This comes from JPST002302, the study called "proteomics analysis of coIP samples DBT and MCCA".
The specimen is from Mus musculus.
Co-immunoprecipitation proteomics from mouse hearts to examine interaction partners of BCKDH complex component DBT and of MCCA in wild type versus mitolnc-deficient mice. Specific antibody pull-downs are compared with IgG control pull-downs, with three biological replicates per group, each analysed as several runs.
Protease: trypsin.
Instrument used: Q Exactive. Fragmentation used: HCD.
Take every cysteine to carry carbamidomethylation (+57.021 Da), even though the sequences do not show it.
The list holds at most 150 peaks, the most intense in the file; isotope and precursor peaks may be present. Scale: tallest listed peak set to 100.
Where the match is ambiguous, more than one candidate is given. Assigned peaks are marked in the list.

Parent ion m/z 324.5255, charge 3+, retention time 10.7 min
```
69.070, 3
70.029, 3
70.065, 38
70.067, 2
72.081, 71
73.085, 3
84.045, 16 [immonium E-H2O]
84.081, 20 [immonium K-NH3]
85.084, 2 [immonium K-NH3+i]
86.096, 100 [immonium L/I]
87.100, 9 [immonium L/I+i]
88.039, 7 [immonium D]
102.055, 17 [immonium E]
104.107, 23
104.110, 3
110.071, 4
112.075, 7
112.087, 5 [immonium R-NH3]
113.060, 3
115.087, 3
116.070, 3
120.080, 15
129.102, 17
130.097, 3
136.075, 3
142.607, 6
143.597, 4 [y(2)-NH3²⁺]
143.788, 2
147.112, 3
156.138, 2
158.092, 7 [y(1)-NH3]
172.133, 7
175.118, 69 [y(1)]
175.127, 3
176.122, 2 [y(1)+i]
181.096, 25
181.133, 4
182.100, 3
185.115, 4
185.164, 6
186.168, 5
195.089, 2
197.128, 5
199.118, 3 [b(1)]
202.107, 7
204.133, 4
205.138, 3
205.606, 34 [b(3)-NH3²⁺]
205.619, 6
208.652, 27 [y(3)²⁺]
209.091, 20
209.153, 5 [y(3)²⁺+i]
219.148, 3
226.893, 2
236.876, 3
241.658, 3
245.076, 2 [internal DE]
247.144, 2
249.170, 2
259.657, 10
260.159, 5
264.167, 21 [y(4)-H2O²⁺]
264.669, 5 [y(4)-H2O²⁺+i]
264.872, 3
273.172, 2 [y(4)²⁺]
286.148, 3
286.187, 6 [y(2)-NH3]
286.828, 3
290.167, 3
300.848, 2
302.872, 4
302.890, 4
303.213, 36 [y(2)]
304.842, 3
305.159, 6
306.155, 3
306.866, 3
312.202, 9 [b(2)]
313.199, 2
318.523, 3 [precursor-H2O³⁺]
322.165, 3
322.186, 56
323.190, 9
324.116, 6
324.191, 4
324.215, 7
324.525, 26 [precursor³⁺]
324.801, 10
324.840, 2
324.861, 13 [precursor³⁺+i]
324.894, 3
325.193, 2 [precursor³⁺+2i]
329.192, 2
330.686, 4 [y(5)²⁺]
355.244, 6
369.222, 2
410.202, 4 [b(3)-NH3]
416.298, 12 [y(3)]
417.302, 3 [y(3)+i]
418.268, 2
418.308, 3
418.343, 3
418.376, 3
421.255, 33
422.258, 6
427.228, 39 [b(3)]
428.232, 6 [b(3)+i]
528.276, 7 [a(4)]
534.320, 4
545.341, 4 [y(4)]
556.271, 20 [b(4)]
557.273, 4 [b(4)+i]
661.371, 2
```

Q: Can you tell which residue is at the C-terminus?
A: R = arginine.

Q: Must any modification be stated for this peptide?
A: Yes: acetylation on the N-terminus.

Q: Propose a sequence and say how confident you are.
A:
1) [+42.0106]-RLDELKR (confidence 85%)

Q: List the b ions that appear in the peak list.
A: b1, b2, b3 and b4.

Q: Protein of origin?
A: Nucleobindin-2 (Nucb2, P81117), residues 102 to 108; number of other genes with the same peptide: 1.